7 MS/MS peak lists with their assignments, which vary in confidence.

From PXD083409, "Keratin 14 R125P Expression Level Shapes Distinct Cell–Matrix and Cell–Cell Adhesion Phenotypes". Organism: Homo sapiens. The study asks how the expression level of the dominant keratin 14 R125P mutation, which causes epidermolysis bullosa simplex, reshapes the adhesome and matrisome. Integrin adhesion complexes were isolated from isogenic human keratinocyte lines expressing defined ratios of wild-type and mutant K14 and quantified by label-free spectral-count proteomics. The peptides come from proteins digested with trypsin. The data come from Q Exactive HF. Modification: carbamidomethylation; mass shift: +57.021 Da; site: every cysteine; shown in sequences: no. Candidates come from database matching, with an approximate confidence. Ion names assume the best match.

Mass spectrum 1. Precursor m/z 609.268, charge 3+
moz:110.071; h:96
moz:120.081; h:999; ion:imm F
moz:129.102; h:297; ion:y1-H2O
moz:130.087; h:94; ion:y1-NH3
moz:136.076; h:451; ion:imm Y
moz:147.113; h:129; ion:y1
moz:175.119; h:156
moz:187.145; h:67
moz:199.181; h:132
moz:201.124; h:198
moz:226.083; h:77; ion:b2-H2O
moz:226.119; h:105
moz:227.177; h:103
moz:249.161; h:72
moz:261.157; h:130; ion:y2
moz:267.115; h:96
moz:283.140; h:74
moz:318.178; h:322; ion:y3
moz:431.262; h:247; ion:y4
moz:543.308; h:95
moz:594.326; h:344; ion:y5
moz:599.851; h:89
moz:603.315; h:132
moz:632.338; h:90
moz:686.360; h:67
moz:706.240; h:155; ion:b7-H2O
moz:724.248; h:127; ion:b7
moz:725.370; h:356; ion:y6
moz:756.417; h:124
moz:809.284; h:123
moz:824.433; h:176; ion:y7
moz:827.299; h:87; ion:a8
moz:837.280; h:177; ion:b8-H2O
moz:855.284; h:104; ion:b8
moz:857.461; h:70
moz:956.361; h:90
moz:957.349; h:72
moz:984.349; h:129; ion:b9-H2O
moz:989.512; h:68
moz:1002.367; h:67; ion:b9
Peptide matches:
1. ENGGTENMFVMYLGNK plus a sodium ion in place of a proton (+21.982 Da), site not determined (90%)

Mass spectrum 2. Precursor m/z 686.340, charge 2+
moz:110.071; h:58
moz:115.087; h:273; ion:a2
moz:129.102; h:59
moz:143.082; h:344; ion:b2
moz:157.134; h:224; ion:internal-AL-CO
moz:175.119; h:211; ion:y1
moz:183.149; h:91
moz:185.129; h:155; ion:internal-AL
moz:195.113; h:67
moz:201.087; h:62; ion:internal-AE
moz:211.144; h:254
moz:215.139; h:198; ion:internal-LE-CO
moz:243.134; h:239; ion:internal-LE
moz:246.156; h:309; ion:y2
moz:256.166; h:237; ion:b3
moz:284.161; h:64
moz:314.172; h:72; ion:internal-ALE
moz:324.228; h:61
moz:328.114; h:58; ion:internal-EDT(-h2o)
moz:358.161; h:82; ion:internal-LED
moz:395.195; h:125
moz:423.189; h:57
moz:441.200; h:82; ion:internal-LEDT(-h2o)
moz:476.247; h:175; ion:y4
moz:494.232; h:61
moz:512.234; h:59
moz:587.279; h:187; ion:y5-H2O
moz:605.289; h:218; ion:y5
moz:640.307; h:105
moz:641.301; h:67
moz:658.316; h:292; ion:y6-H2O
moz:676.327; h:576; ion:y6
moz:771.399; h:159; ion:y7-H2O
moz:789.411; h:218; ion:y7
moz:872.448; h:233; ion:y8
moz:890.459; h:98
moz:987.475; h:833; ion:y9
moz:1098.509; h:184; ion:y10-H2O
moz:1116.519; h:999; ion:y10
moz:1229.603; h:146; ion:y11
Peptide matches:
1. AALEDT(-h2o)LAETEAR (45%)
2. AALED(-h2o)TLAETEAR (30%)
3. AALEDTLAE(-h2o)TEAR (10%)
4. another sequence or form (15%)
The doubt is over which residue is modified.

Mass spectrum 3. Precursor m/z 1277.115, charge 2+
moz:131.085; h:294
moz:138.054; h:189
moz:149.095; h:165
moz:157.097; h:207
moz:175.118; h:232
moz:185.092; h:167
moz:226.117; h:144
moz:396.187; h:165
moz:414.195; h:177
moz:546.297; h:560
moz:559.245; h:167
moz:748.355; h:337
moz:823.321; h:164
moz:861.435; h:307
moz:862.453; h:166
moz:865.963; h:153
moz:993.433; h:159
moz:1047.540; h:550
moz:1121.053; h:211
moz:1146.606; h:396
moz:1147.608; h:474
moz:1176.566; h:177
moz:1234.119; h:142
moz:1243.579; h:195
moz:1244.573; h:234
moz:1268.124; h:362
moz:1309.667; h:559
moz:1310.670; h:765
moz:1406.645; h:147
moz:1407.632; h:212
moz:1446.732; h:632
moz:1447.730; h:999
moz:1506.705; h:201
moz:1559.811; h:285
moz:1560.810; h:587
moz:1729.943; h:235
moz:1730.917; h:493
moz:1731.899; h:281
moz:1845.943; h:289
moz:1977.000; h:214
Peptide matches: no confident match

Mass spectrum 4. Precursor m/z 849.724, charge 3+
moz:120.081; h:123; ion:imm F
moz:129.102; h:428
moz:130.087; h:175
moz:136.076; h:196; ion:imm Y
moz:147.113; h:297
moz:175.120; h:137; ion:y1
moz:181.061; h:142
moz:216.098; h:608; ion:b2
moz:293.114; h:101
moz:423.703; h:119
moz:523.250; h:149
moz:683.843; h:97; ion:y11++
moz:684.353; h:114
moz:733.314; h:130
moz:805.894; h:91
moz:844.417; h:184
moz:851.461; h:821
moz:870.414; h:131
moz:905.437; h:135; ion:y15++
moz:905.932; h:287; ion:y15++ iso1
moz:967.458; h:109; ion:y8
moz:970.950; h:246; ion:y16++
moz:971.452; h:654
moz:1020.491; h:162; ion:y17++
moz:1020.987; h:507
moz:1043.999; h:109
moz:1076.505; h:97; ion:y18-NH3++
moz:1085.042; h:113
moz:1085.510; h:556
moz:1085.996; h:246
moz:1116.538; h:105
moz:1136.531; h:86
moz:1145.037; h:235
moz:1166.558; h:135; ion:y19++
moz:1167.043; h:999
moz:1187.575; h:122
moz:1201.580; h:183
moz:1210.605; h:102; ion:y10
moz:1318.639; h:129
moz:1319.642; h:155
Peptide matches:
1. SQYEVMAEQN(deam)RKDAEAWFTSR (75%)
2. SQYEVMAEQ(deam)NRKDAEAWFTSR (15%)
The doubt is over which residue is modified.

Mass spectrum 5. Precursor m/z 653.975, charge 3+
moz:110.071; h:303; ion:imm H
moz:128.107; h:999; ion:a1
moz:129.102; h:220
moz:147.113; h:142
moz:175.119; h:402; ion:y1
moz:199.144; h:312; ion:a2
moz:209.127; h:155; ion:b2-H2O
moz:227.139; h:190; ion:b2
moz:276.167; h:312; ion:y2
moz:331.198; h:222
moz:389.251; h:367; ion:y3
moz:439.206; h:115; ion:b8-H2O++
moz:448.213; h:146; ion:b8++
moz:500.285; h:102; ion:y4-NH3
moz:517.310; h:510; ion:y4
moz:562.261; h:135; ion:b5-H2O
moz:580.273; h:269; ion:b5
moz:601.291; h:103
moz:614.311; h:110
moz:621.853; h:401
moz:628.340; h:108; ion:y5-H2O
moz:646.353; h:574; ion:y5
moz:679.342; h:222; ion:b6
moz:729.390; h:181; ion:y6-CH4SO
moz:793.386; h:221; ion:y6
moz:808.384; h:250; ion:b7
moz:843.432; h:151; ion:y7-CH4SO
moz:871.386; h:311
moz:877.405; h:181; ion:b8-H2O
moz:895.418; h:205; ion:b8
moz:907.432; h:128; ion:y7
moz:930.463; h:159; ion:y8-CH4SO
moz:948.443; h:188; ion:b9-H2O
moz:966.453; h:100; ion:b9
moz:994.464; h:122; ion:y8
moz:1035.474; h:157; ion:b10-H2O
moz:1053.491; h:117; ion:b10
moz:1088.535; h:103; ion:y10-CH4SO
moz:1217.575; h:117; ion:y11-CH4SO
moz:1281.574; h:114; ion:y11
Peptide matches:
1. (ac)-LAESHVESASNM(ox)EQLTR (85%)
2. another sequence or form (15%)

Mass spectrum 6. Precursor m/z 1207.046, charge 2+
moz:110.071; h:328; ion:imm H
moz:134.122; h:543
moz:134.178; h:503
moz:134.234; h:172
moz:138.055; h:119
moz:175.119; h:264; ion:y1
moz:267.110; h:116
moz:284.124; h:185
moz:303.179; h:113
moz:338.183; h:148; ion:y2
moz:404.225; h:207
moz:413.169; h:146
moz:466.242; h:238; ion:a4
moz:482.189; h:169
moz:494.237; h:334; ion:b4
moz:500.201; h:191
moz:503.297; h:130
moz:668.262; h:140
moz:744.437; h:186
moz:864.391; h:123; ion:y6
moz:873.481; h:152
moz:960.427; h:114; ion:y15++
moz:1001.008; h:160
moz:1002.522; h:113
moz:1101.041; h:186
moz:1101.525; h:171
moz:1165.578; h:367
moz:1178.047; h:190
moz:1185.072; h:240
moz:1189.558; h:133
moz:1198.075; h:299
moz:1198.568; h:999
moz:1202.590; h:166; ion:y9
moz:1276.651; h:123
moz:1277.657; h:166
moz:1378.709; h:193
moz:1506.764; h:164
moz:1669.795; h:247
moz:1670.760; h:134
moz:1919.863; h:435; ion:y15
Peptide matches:
1. LNEHPSNNW(diox)SPQLSYFEYR (35%)
2. another sequence or form (65%)

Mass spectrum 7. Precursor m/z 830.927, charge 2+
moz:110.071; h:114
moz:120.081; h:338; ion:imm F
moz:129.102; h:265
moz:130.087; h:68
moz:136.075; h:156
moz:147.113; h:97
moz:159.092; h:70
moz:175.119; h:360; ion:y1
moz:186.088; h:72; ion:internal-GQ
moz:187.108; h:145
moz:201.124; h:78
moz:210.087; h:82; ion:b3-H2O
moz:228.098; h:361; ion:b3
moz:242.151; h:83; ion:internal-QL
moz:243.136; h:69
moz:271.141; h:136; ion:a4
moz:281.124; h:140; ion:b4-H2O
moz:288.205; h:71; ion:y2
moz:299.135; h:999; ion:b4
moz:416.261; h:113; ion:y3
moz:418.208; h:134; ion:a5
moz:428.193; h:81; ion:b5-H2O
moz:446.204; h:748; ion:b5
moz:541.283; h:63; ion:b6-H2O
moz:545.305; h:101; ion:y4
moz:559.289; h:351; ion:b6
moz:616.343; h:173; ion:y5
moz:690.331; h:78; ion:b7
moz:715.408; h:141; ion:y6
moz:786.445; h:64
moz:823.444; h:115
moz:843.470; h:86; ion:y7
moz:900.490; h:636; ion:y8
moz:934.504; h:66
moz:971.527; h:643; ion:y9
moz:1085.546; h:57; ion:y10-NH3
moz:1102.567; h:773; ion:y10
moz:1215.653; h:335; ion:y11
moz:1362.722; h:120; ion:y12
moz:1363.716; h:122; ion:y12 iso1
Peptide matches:
1. (ac)-AGGAFLMAGQVAEQLR (85%)
2. another sequence or form (15%)